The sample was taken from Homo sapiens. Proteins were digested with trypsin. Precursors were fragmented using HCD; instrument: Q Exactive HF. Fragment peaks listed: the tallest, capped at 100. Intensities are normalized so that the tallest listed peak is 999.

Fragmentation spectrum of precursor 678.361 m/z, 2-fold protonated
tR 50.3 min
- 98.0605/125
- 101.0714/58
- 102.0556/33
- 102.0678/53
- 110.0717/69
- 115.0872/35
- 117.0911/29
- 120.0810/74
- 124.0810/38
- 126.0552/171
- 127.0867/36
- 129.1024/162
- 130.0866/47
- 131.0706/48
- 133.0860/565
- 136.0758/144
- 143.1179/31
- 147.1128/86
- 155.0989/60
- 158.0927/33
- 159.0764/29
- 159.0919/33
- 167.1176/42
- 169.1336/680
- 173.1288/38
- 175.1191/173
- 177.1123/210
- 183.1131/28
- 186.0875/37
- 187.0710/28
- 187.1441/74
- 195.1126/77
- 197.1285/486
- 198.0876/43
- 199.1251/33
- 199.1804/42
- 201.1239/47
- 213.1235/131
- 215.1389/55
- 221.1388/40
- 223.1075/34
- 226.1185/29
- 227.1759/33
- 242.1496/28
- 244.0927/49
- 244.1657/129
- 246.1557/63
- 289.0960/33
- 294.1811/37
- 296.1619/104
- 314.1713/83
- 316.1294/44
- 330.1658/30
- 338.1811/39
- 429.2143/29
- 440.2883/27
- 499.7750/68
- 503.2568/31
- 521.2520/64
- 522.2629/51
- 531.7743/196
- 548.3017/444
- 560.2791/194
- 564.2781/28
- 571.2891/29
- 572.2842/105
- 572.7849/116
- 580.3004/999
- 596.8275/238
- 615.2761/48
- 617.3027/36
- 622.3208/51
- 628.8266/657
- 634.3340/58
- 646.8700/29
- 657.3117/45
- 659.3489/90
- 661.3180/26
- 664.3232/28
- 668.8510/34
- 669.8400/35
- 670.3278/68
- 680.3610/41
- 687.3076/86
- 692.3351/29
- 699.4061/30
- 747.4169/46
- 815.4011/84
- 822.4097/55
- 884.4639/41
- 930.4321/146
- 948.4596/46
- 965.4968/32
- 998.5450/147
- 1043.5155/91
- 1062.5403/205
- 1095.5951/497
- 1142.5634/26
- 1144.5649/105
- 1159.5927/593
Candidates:
  VPPPW(+31.99)LIAM(+15.99)QR - fairly high
Chemical formula: C62H98N16O16S; Monoisotopic mass: 1354.7067 Da; Matched intensity: 55%; Cleavages seen: 8 of 10; Protein: Splicing factor 3B subunit 2 (SF3B2, Q13435); Protein's organism: Homo sapiens; Residues the ladder does not order: A8-Q10
Marked peaks:
y9++ 580.30
a2 169.13
y10++ 628.83
y9 1159.59
y9-CH4SO 1095.60
b2 197.13
y9-CH4SO++ 548.30
y10-CH4SO++ 596.83
y8 1062.54
y8++ 531.77
y1 175.12
y8-CH4SO 998.55
internal-PP 195.11
y8-CH4SO++ 499.78
y4 521.25
immonium Q 101.07
y5 634.33
y6 747.42
y7-NH3 948.46
internal-PW(+31.99) 316.13
internal-LI-CO 199.18
internal-PP-CO 167.12
b3 294.18
y5-NH3 617.30
internal-LI 227.18
immonium W 159.09
y1-NH3 158.09
y7 965.50
internal-PW(+31.99)L 429.21
y9-NH3 1142.56